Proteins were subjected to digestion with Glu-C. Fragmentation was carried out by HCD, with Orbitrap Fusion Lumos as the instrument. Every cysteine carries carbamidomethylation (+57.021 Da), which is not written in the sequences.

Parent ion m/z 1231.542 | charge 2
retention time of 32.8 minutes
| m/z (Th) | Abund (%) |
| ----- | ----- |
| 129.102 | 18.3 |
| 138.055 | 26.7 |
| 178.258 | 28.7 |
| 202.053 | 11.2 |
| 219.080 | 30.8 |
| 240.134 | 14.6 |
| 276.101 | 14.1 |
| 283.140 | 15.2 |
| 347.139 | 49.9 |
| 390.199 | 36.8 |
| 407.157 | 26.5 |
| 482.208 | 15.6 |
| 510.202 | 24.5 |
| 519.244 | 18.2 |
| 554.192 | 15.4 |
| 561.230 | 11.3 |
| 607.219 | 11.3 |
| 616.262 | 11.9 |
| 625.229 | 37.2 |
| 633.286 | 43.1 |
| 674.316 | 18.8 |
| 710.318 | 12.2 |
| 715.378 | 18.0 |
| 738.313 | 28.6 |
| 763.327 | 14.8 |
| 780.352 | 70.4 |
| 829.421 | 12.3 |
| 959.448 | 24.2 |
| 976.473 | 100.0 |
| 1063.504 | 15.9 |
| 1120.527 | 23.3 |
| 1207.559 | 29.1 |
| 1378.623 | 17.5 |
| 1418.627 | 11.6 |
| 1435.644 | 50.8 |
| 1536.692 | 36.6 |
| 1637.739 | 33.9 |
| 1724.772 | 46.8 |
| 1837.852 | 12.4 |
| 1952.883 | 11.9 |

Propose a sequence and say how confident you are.
AM[+15.9949]QYDLSTTGGNSGSPVFNEKNE (confidence 99%)

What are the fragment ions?
390.199 is y3 | 519.244 is y4 | 633.286 is y5 | 780.352 is y6 | 976.473 is y8 | 1063.504 is y9 | 1120.527 is y10 | 1207.559 is y11 | 1378.623 is y13 | 1435.644 is y14 | 1536.692 is y15 | 1637.739 is y16 | 1724.772 is y17 | 1837.852 is y18 | 1952.883 is y19 | 219.080 is b2 | 347.139 is b3 | 510.202 is b4 | 625.229 is b5 | 738.313 is b6 | 616.262 is y5-NH3 | 763.327 is y6-NH3 | 959.448 is y8-NH3 | 1418.627 is y14-NH3 | 283.140 is b3-CH4SO | 561.230 is b5-CH4SO | 607.219 is b5-H2O | 674.316 is b6-CH4SO | 482.208 is a4 | 710.318 is a6 | 276.101 is M[+15.9949]Q internal | 407.157 is QYD internal | 554.192 is M[+15.9949]QYD internal | 715.378 is PVFNEK internal

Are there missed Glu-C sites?
Missed cleavages: 1; C-terminal to E20.